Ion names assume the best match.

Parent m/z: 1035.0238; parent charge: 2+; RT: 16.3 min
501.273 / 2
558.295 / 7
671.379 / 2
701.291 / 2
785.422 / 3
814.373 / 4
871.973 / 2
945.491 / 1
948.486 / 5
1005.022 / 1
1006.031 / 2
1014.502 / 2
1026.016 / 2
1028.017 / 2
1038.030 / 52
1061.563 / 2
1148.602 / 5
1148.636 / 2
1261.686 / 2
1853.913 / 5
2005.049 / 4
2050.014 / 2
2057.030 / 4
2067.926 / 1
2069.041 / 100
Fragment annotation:
y5	501.273
y6	558.295
y7	671.379
y8	785.422
y9	948.486
y10	1061.563
y11	1148.602
y12	1261.686
precursor-H2O++	1026.016
precursor	2069.041
Potential peptides:
- ANM(ox)PDKIISLYNIGPAASR and a sodium ion in place of a proton (+21.982 Da), position not fixed by the fragments [0.35]
- anything else [0.65]
Observed mass: 2068.033 Da

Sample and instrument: Protease for the digest: trypsin. Mass spectrometer timsTOF Pro, fragmentation CID.